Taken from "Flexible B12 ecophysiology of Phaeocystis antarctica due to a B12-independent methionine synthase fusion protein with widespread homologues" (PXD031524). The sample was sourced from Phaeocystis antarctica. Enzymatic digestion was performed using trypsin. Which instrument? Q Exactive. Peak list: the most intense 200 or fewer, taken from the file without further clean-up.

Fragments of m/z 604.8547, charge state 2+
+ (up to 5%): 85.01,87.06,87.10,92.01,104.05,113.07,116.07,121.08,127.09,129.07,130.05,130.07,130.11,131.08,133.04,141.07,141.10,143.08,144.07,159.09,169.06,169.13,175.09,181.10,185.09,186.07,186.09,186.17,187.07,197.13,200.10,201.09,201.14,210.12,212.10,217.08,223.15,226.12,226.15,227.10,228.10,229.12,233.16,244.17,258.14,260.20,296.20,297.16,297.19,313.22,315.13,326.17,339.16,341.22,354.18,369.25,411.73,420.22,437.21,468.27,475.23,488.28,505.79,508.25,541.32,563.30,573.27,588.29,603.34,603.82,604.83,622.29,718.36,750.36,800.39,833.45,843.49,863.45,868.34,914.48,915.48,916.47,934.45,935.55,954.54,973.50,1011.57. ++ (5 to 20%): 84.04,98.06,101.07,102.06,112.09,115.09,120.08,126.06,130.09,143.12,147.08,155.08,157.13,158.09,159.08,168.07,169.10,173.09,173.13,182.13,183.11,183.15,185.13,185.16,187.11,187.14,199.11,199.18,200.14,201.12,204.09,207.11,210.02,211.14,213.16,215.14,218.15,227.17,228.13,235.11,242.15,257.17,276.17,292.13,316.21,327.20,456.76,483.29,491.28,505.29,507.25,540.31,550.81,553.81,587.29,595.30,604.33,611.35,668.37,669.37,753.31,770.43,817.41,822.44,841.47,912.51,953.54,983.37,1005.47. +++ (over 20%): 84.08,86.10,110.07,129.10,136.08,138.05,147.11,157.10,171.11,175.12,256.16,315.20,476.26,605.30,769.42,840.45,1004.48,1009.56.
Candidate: GVVLATGAGPAPAK - 0.99
Molecular formula: C54H93N15O16
Calculated mass: 1207.6925 Da
Precursor error: +2.0 ppm
Bonds covered: 11 of 13
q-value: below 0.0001
Protein match: FAD/NAD(P)-binding domain-containing protein (PANT1444_LOCUS51, A0A7S0H862)
What each peak is: 86.10 [L/I immonium], 129.10 [a2], 256.16 [b3], 315.20 [y3], 157.10 [b2], 147.11 [y1], 84.08 [K-NH3 immonium], 840.45 [y10], 769.42 [y9], 668.37 [y8], 130.09 [y1-NH3], 540.31 [y6], 200.14 [y2-H2O], 770.43 [y9 iso1], 953.54 [y11], 201.12 [y2-NH3], 218.15 [y2], 483.29 [y5], 822.44 [y10-H2O], 669.37 [y8 iso1], 257.17 [b3 iso1], 316.21 [y3 iso1], 611.35 [y7], 369.25 [b4], 226.12 [internal AGP], 297.19 [y3-H2O], 541.32 [y6 iso1], 954.54 [y11 iso1], 297.16 [internal AGPA], 87.10 [L/I immonium iso1], 201.14 [y2-H2O iso1], 468.27 [y11-H2O^2+], 326.17 [y8-NH3^2+], 411.73 [y10-H2O^2+]